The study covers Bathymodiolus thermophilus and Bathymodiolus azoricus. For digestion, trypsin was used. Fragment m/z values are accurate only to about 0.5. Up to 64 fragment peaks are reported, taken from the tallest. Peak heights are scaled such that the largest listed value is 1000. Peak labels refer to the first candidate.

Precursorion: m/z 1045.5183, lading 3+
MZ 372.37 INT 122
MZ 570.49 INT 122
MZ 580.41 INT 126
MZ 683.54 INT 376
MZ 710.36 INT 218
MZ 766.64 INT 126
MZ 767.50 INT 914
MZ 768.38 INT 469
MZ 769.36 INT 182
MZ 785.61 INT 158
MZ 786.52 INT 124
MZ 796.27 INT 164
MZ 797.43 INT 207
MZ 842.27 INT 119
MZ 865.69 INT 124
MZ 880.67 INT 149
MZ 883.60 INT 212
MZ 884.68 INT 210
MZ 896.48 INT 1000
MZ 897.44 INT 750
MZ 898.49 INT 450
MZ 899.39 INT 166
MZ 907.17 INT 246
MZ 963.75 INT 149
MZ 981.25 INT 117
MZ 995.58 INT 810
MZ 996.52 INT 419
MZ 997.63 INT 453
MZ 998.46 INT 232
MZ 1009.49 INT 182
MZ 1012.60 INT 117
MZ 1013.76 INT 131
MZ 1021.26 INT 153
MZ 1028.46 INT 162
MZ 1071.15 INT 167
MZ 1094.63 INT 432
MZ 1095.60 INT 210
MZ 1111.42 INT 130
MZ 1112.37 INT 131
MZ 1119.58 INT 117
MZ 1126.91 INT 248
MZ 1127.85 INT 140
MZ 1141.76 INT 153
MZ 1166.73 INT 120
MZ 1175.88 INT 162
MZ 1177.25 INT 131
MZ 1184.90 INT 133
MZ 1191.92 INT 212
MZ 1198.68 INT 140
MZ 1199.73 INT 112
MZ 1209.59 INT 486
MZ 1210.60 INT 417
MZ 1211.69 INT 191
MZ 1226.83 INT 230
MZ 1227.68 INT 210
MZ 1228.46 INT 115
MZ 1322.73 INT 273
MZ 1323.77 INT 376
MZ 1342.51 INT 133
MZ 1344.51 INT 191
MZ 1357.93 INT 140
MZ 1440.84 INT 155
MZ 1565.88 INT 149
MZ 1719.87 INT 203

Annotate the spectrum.
710.36 y5
767.50 y6 +G
896.48 y7 +E
995.58 y8 +V
1094.63 y9 +V
1209.59 y10 +D
1322.73 y11 +L
1565.88 y13 +NE
997.63 y18++
1126.91 y20++ +EE
1226.83 y22++ +TV
570.49 b6
683.54 b7 +I
883.60 b9 +TV
1012.60 b10 +E
1141.76 b11 +E
1198.68 b12 +G
785.61 b16++
907.17 b18++ +NE
963.75 b19++ +L
1021.26 b20++ +D
1184.90 b23++ +VVE
1323.77 y24-H2O++
865.69 b9-H2O
1175.88 b23-H2O++ or y21++
768.38 y6 M+1
996.52 y8 M+1
1095.60 y9 M+1
1199.73 b12 M+1
1210.60 y10 M+1

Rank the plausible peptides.
VGKEGVITVEEGSGLNNELDVVEGMQFER (99%)

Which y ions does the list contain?
y5, y6, y7, y8, y9, y10, y11, y13, y18, y20 and y22.

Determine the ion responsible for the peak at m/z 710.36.
m/z 710.36 represents y5, namely the last 5 residues (MQFER), charge 1+.